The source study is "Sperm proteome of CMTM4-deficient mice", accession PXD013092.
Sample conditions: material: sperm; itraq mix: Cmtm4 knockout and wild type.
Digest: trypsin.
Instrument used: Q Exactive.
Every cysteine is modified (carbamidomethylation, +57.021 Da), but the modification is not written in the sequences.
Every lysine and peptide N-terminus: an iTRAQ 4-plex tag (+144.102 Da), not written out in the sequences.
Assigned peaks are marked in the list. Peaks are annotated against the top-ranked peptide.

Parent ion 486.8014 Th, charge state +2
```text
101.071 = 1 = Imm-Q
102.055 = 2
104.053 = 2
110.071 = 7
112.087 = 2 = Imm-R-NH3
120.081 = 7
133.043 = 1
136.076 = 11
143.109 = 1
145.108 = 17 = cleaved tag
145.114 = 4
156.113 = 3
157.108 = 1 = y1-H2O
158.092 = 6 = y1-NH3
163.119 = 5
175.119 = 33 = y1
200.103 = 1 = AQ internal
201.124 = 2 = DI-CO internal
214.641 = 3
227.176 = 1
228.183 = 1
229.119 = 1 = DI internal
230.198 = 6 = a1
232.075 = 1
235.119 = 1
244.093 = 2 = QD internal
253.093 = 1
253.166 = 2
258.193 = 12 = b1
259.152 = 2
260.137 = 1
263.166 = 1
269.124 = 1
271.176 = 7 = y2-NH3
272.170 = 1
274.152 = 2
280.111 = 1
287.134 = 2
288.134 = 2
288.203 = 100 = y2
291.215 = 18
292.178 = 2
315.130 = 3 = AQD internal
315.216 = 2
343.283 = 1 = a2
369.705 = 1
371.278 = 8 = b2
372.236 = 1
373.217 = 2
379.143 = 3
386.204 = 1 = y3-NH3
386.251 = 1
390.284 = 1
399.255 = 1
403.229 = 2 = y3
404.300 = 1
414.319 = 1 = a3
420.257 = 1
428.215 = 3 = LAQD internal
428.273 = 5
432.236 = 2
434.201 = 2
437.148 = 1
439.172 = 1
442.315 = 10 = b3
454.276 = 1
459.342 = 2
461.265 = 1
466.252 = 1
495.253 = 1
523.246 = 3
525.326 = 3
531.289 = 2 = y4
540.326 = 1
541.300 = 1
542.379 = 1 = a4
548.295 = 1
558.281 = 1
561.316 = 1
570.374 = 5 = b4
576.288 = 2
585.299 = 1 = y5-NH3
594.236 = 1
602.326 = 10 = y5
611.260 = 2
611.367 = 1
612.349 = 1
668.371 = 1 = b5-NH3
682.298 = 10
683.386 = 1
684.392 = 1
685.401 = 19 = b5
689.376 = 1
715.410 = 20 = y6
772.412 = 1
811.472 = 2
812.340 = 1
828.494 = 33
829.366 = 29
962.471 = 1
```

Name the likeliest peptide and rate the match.
LLAQDIR
Match probability: 0.98